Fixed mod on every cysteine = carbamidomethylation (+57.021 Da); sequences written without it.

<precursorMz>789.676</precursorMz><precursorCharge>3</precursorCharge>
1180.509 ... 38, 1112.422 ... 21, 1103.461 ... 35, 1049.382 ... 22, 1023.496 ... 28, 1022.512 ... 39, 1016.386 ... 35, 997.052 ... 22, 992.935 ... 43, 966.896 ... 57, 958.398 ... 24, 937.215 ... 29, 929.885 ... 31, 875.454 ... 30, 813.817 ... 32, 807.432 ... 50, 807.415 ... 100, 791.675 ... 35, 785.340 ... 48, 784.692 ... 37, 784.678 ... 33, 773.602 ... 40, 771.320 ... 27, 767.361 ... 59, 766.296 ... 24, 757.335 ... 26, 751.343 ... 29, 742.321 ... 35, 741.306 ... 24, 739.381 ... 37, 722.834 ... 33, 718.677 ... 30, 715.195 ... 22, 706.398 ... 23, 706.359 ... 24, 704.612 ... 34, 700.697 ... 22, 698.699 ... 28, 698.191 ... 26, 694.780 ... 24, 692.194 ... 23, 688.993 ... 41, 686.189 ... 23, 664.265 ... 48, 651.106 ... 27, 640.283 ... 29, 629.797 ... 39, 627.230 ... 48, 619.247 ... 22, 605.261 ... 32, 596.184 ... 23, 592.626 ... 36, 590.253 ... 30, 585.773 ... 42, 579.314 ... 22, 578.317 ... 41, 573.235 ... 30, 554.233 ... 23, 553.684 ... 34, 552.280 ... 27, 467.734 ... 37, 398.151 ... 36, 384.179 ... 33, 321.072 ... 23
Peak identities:
  578.317 y6
  807.415 y8 +TQ
  1022.512 y10 +SQ
  552.280 b6
  767.361 b9 +SGA
  1180.509 b14-H2O
Leading candidate: APNTPASGAN(deam)GDGSM(ox)SQTQSGSTVK (confidence 0.45); alternatively APNTPASGANGDGSM(ox)SQTQSGSTVK isolated at M+1 (confidence 0.10); alternatively another sequence or form (confidence 0.45)
Observed mass: 2366.006 Da

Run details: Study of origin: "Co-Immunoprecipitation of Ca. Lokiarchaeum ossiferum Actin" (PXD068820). Species of origin: Candidatus Lokiarchaeum ossiferum. The peptides result from digestion with trypsin. Instrument for these spectra: timsTOF HT.